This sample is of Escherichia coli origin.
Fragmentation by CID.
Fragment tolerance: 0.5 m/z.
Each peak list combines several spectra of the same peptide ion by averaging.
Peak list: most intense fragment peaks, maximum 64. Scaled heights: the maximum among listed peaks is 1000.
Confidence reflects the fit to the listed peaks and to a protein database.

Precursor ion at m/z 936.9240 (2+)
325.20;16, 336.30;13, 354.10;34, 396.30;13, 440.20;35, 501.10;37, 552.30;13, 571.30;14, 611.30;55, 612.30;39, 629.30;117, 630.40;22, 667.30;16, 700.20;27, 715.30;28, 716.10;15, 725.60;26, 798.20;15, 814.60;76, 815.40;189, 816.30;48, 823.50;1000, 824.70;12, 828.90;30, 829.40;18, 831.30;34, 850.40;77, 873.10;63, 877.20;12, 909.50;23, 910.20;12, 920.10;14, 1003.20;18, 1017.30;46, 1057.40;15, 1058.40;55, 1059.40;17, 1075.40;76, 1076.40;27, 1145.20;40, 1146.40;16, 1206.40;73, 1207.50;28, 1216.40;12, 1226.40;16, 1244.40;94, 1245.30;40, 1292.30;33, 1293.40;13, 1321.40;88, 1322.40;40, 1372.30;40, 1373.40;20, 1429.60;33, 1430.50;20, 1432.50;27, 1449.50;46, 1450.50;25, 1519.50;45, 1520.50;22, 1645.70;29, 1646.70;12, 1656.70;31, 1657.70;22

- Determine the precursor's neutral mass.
  Mass (neutral) 1871.833 Da, computed as (m/z − 1.00728) × 2.

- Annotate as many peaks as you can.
  354.10 y3 +HPT | 501.10 y4 +F | 629.30 y5 +Q | 815.40 y6 +W | 1075.40 y8 +EM | 1206.40 y9 +M | 1321.40 y10 +D | 1449.50 y11 +Q | 1645.70 y13 +PV | 823.50 y13²⁺ | 1058.40 b10 | 1244.40 b11 +W | 1519.50 b13 +QF | 1656.70 b14 +H | 611.30 y5-H2O | 1057.40 y8-H2O | 1432.50 y11-NH3 | 1226.40 b11-H2O | 630.40 y5+i | 816.30 y6+i | 1059.40 b10+i | 1076.40 y8+i | 1207.50 y9+i | 1245.30 b11+i | 1322.40 y10+i | 1450.50 y11+i | 1520.50 b13+i | 1646.70 y13+i | 1657.70 b14+i

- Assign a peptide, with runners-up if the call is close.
  AGVPVQDMEMWQFHPT
Posterior probability: 99%